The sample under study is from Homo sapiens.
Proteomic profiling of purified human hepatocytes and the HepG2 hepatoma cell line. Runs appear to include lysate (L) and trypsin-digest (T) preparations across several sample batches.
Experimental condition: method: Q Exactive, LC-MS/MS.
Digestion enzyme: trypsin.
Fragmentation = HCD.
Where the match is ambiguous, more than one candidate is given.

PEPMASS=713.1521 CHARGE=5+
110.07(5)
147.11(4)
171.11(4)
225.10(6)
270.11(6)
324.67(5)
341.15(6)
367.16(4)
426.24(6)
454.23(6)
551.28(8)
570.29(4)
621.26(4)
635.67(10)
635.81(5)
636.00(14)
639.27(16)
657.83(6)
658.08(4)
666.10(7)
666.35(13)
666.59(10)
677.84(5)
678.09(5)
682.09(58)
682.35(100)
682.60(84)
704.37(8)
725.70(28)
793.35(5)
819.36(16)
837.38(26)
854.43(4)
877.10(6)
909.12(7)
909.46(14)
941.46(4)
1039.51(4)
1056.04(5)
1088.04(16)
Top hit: HSPTSEPTPPGDALPPVSSPHTHRGYQPTPAM[Oxidation]AK
Confidence in the match: 60%
Neutral mass: 3560.724 Da
Peak labels:
110.07	immonium H
147.11	y1+
225.10	b2+
270.11	int PGD
341.15	int PGDA
367.16	int PPGD
454.23	int PGDAL
551.28	int PPGDAL
621.26	b6-H2O+
639.27	b6+
677.84	y12-H2O++
725.70	y20+++
819.36	b8-H2O+
837.38	b8+
854.43	y15++
909.12	y26+++
909.46	y17-CH4SO++
941.46	y17++
1039.51	y19++
1056.04	y20-CH4SO++
1088.04	y20++